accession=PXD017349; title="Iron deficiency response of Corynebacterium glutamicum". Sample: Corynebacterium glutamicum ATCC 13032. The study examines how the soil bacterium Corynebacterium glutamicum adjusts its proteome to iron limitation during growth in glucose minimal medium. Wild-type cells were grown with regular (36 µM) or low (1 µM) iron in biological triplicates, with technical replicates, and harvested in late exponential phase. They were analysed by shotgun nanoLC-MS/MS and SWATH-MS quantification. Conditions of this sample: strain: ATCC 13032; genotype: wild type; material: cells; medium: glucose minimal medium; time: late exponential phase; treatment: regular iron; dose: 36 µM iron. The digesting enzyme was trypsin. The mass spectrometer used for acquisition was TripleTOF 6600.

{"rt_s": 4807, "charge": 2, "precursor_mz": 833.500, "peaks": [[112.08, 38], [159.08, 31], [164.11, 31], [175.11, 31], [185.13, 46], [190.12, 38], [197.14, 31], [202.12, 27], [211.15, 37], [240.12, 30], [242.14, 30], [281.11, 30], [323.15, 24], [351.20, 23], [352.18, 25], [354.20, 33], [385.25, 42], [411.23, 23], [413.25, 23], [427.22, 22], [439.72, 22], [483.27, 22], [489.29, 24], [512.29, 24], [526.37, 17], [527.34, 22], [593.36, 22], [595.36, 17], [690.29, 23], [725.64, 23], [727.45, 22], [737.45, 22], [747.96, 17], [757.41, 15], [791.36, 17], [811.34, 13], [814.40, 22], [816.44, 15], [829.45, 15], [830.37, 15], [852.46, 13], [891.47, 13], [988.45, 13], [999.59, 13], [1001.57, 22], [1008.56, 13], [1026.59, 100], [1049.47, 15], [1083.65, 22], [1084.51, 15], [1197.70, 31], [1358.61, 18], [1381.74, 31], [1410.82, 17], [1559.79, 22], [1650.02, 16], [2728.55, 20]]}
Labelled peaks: y9 at 1026.59, y13 at 1410.82, b2 +LA at 185.13, b8 at 737.45
Best candidate: LAAITGIPETLVAIQR, very likely, 90%
Share of listed intensity explained: 13%
Bond coverage: 4 of 15
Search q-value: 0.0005
Taxon: Corynebacterium glutamicum